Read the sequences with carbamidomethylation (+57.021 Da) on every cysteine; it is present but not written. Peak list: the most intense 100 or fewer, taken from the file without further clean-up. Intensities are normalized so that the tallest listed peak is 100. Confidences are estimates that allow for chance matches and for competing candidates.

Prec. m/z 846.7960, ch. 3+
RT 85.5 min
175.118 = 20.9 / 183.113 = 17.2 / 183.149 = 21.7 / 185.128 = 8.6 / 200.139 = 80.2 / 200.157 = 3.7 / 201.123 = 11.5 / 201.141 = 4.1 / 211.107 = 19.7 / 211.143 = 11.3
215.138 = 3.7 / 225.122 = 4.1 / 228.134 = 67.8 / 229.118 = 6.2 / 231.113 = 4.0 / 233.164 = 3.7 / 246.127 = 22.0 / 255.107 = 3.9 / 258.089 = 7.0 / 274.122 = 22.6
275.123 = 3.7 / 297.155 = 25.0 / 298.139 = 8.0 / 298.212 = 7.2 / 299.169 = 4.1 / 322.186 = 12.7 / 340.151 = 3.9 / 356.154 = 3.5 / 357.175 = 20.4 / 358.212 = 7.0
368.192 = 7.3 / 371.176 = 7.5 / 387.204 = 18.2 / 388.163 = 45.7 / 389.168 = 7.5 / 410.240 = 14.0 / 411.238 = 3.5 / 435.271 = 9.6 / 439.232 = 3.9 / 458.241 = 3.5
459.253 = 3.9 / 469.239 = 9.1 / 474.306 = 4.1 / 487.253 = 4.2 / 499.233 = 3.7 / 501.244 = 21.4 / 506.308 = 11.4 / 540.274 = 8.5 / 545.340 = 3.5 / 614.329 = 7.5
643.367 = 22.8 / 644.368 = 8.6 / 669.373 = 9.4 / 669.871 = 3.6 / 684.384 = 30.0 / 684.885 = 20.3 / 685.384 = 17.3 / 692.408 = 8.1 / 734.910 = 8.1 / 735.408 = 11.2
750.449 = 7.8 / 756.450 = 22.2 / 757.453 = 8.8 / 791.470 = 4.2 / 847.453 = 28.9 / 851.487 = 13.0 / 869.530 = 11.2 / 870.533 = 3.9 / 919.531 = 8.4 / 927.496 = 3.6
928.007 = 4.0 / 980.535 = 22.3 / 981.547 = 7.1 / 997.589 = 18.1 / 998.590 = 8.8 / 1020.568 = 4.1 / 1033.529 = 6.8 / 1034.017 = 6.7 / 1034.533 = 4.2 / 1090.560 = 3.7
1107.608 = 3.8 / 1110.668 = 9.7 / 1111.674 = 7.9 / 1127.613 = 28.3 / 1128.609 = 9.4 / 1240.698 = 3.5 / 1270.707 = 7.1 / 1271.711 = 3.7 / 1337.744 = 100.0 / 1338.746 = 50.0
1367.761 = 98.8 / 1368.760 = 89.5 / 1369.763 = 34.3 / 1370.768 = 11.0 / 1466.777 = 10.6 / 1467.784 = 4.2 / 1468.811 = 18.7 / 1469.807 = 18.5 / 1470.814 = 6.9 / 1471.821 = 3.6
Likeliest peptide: NICLLAGGTGLTPCLQILHAIFR
Probability: 0.99
PTMs: only the fixed ones; Chemical formula: C113H188N32O30S2; Calculated mass: 2537.3611 Da; Mass error: +2.0 ppm; Share of listed intensity explained: 62%; Bond coverage: 17 of 22; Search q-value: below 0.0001; Protein's organism: Phaeodactylum tricornutum; Observed mass: 2537.366 Da
Fragment ions: y1 at 175.118, y2 at 322.186, y3 at 435.271, y4 at 506.308, y5 at 643.367, y6 at 756.450, y7 at 869.530, y8 at 997.589, y9 at 1110.668, y10 at 1270.707, y11 at 1367.761, y11^2 at 684.384, y12 at 1468.811, y12^2 at 734.910, y17^2 at 927.496, b2 at 228.134, b3 at 388.163, b4 at 501.244, b5 at 614.329, b2-NH3 at 211.107, a2 at 200.139, LA internal at 185.128, LT internal at 215.138, IC-CO internal at 246.127, PC internal at 258.089, IC internal at 274.122, LLA internal at 298.212, LAGG internal at 299.169, PCL internal at 371.176, ICL internal at 387.204, CLLA internal at 458.241, PCLQ internal at 499.233, a2 13C at 201.141, IC internal 13C at 275.123, b3 13C at 389.168, y5 13C at 644.368, y11^2 13C at 684.885, y11^2 13C2 at 685.384, y12^2 13C at 735.408, y6 13C at 757.453, y7 13C at 870.533, y8 13C at 998.590, y9 13C at 1111.674, y10 13C at 1271.711, y11 13C at 1368.760, y11 13C2 at 1369.763, y11 13C3 at 1370.768, y12 13C at 1469.807, y12 13C2 at 1470.814, y12 13C3 at 1471.821

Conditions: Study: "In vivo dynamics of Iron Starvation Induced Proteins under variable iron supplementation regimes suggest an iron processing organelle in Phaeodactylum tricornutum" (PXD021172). Sample source (organism): Phaeodactylum tricornutum. The sample: material: cells. Proteins were cut into peptides with trypsin. The data come from Q Exactive Plus.